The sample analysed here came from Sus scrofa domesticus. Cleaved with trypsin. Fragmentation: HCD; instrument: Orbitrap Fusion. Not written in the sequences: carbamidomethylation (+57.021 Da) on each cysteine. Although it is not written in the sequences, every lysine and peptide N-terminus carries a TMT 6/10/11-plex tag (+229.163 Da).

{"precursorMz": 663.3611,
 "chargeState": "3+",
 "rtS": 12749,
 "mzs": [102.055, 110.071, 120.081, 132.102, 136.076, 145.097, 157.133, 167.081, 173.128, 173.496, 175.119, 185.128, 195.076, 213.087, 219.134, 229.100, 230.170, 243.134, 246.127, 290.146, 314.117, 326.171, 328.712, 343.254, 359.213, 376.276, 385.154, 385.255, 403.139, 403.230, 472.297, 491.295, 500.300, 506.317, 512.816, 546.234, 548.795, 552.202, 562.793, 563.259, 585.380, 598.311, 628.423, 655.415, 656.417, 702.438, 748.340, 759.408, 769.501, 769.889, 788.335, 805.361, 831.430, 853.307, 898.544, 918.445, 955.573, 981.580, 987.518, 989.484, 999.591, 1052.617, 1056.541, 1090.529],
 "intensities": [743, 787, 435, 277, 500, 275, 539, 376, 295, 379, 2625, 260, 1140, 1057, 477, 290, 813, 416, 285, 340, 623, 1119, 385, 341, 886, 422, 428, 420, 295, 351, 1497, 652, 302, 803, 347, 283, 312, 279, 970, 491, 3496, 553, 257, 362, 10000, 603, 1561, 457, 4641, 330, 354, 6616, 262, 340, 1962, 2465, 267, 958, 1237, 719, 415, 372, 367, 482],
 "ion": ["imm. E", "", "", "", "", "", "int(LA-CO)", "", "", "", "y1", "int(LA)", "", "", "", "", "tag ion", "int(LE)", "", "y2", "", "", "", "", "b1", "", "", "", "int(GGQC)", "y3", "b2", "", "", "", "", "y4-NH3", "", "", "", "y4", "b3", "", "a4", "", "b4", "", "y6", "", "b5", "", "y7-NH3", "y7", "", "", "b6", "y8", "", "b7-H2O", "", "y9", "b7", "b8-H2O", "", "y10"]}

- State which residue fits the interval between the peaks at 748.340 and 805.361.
  The distance between the peaks is 57.021, which fits the residue mass of glycine (G), 57.021.

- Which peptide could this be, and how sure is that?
  ELLALETALGGQCLDR (almost certain, 99%)

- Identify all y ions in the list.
  y1, y2, y3, y4, y6, y7, y8, y9 and y10.

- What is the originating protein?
  Telethonin (A0A8D0Q1X4), residues 210 to 225; number of other genes with the same peptide: 3.